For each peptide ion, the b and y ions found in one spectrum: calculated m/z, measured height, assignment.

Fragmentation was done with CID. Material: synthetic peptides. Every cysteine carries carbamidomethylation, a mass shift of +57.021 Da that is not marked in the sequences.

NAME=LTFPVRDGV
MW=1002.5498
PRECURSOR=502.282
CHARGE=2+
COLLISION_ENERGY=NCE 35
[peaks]
175.108 ... 1 [y2]
215.139 ... 16 [b2]
223.622 ... 1 [y4(2+)]
273.156 ... 1 [y5(2+)]
290.135 ... 1 [y3]
321.682 ... 7 [y6(2+)]
357.719 ... 1 [b6(2+)]
362.207 ... 3 [b3]
395.216 ... 100 [y7(2+)]
415.232 ... 1 [b7(2+)]
443.743 ... 2 [b8(2+)]
446.236 ... 6 [y4]
459.260 ... 1 [b4]
545.304 ... 4 [y5]
558.329 ... 1 [b5]
642.357 ... 91 [y6]
714.430 ... 2 [b6]
789.425 ... 49 [y7]
829.457 ... 1 [b7]
886.478 ... 1 [b8]
890.473 ... 2 [y8]

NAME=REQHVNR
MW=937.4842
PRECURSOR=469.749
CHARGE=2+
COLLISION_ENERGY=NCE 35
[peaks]
175.119 ... 69 [y1]
263.148 ... 2 [y4(2+)]
276.138 ... 13 [b4(2+)]
286.151 ... 26 [b2]
289.162 ... 11 [y2]
325.672 ... 14 [b5(2+)]
327.178 ... 6 [y5(2+)]
382.694 ... 69 [b6(2+)]
388.230 ... 16 [y3]
391.699 ... 16 [y6(2+)]
414.210 ... 23 [b3]
525.289 ... 19 [y4]
551.268 ... 35 [b4]
650.337 ... 45 [b5]
653.348 ... 45 [y5]
764.380 ... 100 [b6]
782.390 ... 62 [y6]

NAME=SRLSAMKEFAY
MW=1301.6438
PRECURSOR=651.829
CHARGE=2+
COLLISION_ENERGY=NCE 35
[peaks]
244.140 ... 13 [b2]
253.118 ... 10 [y2]
258.150 ... 7 [b5(2+)]
329.166 ... 9 [y5(2+)]
357.224 ... 51 [b3]
387.718 ... 9 [b7(2+)]
400.187 ... 12 [y3]
444.257 ... 23 [b4]
452.239 ... 47 [b8(2+)]
515.294 ... 35 [b5]
525.774 ... 71 [b9(2+)]
529.229 ... 4 [y4]
530.263 ... 7 [y9(2+)]
561.292 ... 100 [b10(2+)]
608.313 ... 6 [y10(2+)]
646.334 ... 58 [b6]
657.324 ... 3 [y5]
774.429 ... 71 [b7]
788.365 ... 5 [y6]
859.402 ... 4 [y7]
903.472 ... 49 [b8]
946.434 ... 3 [y8]
1050.540 ... 9 [b9]
1059.518 ... 6 [y9]
1121.577 ... 6 [b10]

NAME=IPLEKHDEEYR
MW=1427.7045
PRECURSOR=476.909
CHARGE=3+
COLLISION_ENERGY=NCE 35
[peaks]
175.119 ... 1 [y1]
211.144 ... 3 [b2]
234.116 ... 1 [y3(2+)]
291.186 ... 1 [b5(2+)]
324.228 ... 1 [b3]
338.182 ... 7 [y2]
356.151 ... 1 [y5(2+)]
359.716 ... 1 [b6(2+)]
417.229 ... 3 [b7(2+)]
424.680 ... 10 [y6(2+)]
453.271 ... 1 [b4]
467.225 ... 3 [y3]
488.728 ... 4 [y7(2+)]
546.272 ... 8 [b9(2+)]
553.249 ... 5 [y8(2+)]
581.366 ... 2 [b5]
596.267 ... 3 [y4]
609.791 ... 47 [y9(2+)]
627.804 ... 1 [b10(2+)]
658.318 ... 100 [y10(2+)]
711.294 ... 3 [y5]
718.425 ... 1 [b6]
833.452 ... 1 [b7]
848.353 ... 2 [y6]
962.494 ... 1 [b8]
976.448 ... 1 [y7]
1105.491 ... 1 [y8]

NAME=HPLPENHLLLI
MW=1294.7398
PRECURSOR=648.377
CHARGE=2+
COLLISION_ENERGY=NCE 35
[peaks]
235.119 ... 6 [b2]
245.186 ... 2 [y2]
348.203 ... 2 [b3]
358.270 ... 1 [y3]
413.204 ... 8 [b7(2+)]
426.253 ... 1 [y7(2+)]
445.256 ... 1 [b4]
469.746 ... 32 [b8(2+)]
471.354 ... 1 [y4]
474.779 ... 1 [y8(2+)]
526.288 ... 92 [b9(2+)]
531.321 ... 1 [y9(2+)]
574.298 ... 31 [b5]
579.848 ... 8 [y10(2+)]
582.830 ... 100 [b10(2+)]
608.413 ... 3 [y5]
688.341 ... 1 [b6]
722.456 ... 1 [y6]
825.400 ... 3 [b7]
851.499 ... 1 [y7]
938.484 ... 6 [b8]
948.551 ... 7 [y8]
1051.568 ... 4 [b9]
1061.635 ... 8 [y9]
1158.688 ... 4 [y10]

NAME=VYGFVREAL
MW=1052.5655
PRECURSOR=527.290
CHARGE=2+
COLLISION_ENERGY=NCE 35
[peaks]
203.139 ... 2 [y2]
244.645 ... 1 [y4(2+)]
263.139 ... 56 [b2]
294.179 ... 1 [y5(2+)]
320.160 ... 15 [b3]
332.182 ... 1 [y3]
361.703 ... 1 [b6(2+)]
426.224 ... 3 [b7(2+)]
461.743 ... 41 [b8(2+)]
467.229 ... 18 [b4]
477.756 ... 27 [y8(2+)]
488.283 ... 28 [y4]
566.297 ... 12 [b5]
587.351 ... 61 [y5]
722.398 ... 7 [b6]
734.420 ... 17 [y6]
791.441 ... 100 [y7]
851.441 ... 7 [b7]
922.478 ... 22 [b8]
954.504 ... 13 [y8]

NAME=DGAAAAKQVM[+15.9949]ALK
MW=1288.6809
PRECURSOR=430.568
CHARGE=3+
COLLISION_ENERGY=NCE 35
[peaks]
147.113 ... 9 [y1]
166.121 ... 1 [y3(2+)]
173.056 ... 9 [b2]
244.093 ... 18 [b3]
260.197 ... 7 [y2]
289.173 ... 2 [y5(2+)]
293.153 ... 4 [b7(2+)]
315.130 ... 12 [b4]
331.234 ... 4 [y3]
357.182 ... 5 [b8(2+)]
386.167 ... 12 [b5]
406.717 ... 3 [b9(2+)]
417.249 ... 17 [y7(2+)]
452.768 ... 29 [y8(2+)]
457.204 ... 5 [b6]
478.269 ... 5 [y4]
480.234 ... 35 [b10(2+)]
488.286 ... 50 [y9(2+)]
515.753 ... 17 [b11(2+)]
523.805 ... 100 [y10(2+)]
559.324 ... 40 [y11(2+)]
577.338 ... 3 [y5]
585.299 ... 3 [b7]
705.396 ... 5 [y6]
713.358 ... 15 [b8]
812.426 ... 1 [b9]
833.491 ... 1 [y7]
904.528 ... 1 [y8]
959.461 ... 1 [b10]
975.566 ... 1 [y9]
1117.640 ... 1 [y11]

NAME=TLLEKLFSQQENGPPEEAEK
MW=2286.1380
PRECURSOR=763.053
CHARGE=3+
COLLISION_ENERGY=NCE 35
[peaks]
215.139 ... 2 [b2]
276.155 ... 8 [y2]
293.184 ... 2 [b5(2+)]
303.142 ... 2 [y5(2+)]
328.223 ... 4 [b3]
347.193 ... 5 [y3]
351.669 ... 4 [y6(2+)]
400.195 ... 59 [y7(2+)]
423.260 ... 3 [b7(2+)]
428.706 ... 4 [y8(2+)]
457.266 ... 10 [b4]
466.776 ... 2 [b8(2+)]
476.235 ... 16 [y4]
485.727 ... 10 [y9(2+)]
550.249 ... 8 [y10(2+)]
585.361 ... 8 [b5]
594.835 ... 17 [b10(2+)]
605.278 ... 15 [y5]
614.278 ... 23 [y11(2+)]
659.356 ... 59 [b11(2+)]
678.307 ... 22 [y12(2+)]
698.445 ... 20 [b6]
702.330 ... 22 [y6]
716.378 ... 24 [b12(2+)]
721.823 ... 73 [y13(2+)]
744.888 ... 84 [b13(2+)]
793.415 ... 5 [b14(2+)]
795.358 ... 10 [y14(2+)]
799.383 ... 76 [y7]
841.941 ... 3 [b15(2+)]
845.513 ... 57 [b7]
851.900 ... 4 [y15(2+)]
856.405 ... 53 [y8]
915.947 ... 14 [y16(2+)]
932.545 ... 22 [b8]
970.448 ... 46 [y9]
970.984 ... 46 [b17(2+)]
1006.502 ... 13 [b18(2+)]
1037.010 ... 100 [y18(2+)]
1060.604 ... 25 [b9]
1071.023 ... 27 [b19(2+)]
1093.552 ... 2 [y19(2+)]
1099.490 ... 15 [y10]
1188.662 ... 5 [b10]
1227.549 ... 2 [y11]
1317.705 ... 10 [b11]
1431.748 ... 2 [b12]
1488.769 ... 9 [b13]

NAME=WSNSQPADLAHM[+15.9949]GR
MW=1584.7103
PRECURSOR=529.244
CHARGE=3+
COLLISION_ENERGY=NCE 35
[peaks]
175.119 ... 1 [y1]
232.140 ... 1 [y2]
258.621 ... 3 [y4(2+)]
274.119 ... 10 [b2]
294.140 ... 2 [y5(2+)]
350.682 ... 8 [y6(2+)]
379.176 ... 2 [y3]
388.162 ... 2 [b3]
408.195 ... 4 [y7(2+)]
443.714 ... 3 [y8(2+)]
475.194 ... 8 [b4]
492.240 ... 100 [y9(2+)]
516.235 ... 10 [y4]
556.269 ... 6 [y10(2+)]
587.272 ... 8 [y5]
599.785 ... 18 [y11(2+)]
603.252 ... 6 [b5]
604.278 ... 2 [b11(2+)]
656.807 ... 95 [y12(2+)]
677.796 ... 1 [b12(2+)]
700.305 ... 61 [b6]
700.323 ... 61 [y13(2+)]
700.356 ... 61 [y6]
706.307 ... 3 [b13(2+)]
771.342 ... 1 [b7]
815.383 ... 3 [y7]
886.369 ... 3 [b8]
886.420 ... 3 [y8]
983.473 ... 4 [y9]
999.453 ... 1 [b9]
1070.490 ... 1 [b10]

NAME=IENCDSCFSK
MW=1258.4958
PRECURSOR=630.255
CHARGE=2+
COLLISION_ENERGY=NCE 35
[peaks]
234.145 ... 7 [y2]
243.134 ... 25 [b2]
357.177 ... 8 [b3]
372.155 ... 1 [y6(2+)]
381.213 ... 10 [y3]
452.170 ... 4 [y7(2+)]
509.192 ... 40 [y8(2+)]
517.208 ... 8 [b4]
541.244 ... 8 [y4]
573.713 ... 13 [y9(2+)]
719.266 ... 2 [b6]
743.303 ... 26 [y6]
879.297 ... 3 [b7]
903.333 ... 20 [y7]
1017.376 ... 100 [y8]
1026.366 ... 4 [b8]
1113.398 ... 3 [b9]
1146.419 ... 7 [y9]

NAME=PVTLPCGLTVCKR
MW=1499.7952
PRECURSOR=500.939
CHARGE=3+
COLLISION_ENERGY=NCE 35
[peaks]
152.111 ... 1 [y2(2+)]
175.119 ... 1 [y1]
197.128 ... 6 [b2]
232.126 ... 1 [y3(2+)]
281.660 ... 1 [y4(2+)]
298.176 ... 2 [b3]
303.214 ... 1 [y2]
332.184 ... 2 [y5(2+)]
388.726 ... 1 [y6(2+)]
411.260 ... 2 [b4]
417.237 ... 1 [y7(2+)]
463.245 ... 3 [y3]
508.313 ... 1 [b5]
545.778 ... 38 [y9(2+)]
562.313 ... 2 [y4]
602.320 ... 8 [y10(2+)]
652.844 ... 100 [y11(2+)]
663.361 ... 4 [y5]
668.344 ... 1 [b6]
702.379 ... 13 [y12(2+)]
725.365 ... 2 [b7]
776.445 ... 1 [y6]
833.466 ... 1 [y7]
838.449 ... 1 [b8]
939.497 ... 1 [b9]
993.497 ... 1 [y8]
1038.565 ... 1 [b10]
1090.550 ... 1 [y9]
1198.596 ... 1 [b11]

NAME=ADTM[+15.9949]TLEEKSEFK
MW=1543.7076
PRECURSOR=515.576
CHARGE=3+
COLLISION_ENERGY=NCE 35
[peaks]
147.113 ... 1 [y1]
147.594 ... 1 [y2(2+)]
187.071 ... 7 [b2]
212.116 ... 1 [y3(2+)]
255.632 ... 1 [y4(2+)]
288.119 ... 2 [b3]
294.181 ... 26 [y2]
319.679 ... 2 [y5(2+)]
384.200 ... 14 [y6(2+)]
423.224 ... 2 [y3]
435.154 ... 2 [b4]
448.722 ... 8 [y7(2+)]
505.264 ... 7 [y8(2+)]
518.237 ... 1 [b9(2+)]
536.202 ... 1 [b5]
555.787 ... 24 [y9(2+)]
561.753 ... 1 [b10(2+)]
626.274 ... 4 [b11(2+)]
629.305 ... 20 [y10(2+)]
638.351 ... 1 [y5]
649.286 ... 3 [b6]
679.829 ... 100 [y11(2+)]
699.808 ... 1 [b12(2+)]
737.343 ... 24 [y12(2+)]
767.393 ... 1 [y6]
778.329 ... 2 [b7]
896.436 ... 1 [y7]
907.371 ... 1 [b8]
1009.520 ... 1 [y8]
1035.466 ... 1 [b9]
1110.568 ... 1 [y9]